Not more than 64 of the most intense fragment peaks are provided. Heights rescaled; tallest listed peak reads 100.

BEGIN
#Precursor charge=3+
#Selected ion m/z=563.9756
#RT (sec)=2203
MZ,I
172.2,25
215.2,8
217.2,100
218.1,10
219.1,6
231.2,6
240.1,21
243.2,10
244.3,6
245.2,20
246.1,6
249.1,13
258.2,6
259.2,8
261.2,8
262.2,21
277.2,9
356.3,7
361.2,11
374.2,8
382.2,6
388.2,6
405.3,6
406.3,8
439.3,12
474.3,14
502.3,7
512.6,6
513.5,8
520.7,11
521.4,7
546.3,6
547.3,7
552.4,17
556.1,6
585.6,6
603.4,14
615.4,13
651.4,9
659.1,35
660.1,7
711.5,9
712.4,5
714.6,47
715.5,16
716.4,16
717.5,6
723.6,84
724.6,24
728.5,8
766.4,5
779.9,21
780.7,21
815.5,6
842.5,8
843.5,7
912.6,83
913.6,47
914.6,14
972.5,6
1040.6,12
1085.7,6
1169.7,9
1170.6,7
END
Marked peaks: 217.2 -> a2; 245.2 -> b2; 262.2 -> y2; 356.3 -> b3-H2O; 361.2 -> y3; 374.2 -> b3; 474.3 -> y4; 520.7 -> y9^2 or y13^3; 585.6 -> y10^2; 603.4 -> y5; 659.1 -> y11^2; 714.6 -> b12^2 or y12-H2O^2; 716.4 -> y6; 717.5 -> y6 M+1; 723.6 -> y12^2; 779.9 -> y13^2; 815.5 -> y7; 912.6 -> y8; 913.6 -> y8 M+1; 1040.6 -> y9; 1169.7 -> y10; 1170.6 -> y10 M+1
Top hit: MIEFEKPVIEIVDK (99%)
Modifications: none | Backbone bonds with an ion: 12 of 13 | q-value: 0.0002 | Residues whose order the peaks leave open: D13-K14

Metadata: Sample conditions: organism: enrichment culture (Acetobacterium wieringae and Comamonas sp.); material: cells; medium: H2/bicarbonate minimal medium; treatment: no isoprene; time: 10 days. Digestion of the proteins employed trypsin. Acquisition details: instrument Orbitrap Fusion Lumos, fragmentation HCD. Low-resolution MS/MS; allow 0.5 m/z on fragment masses.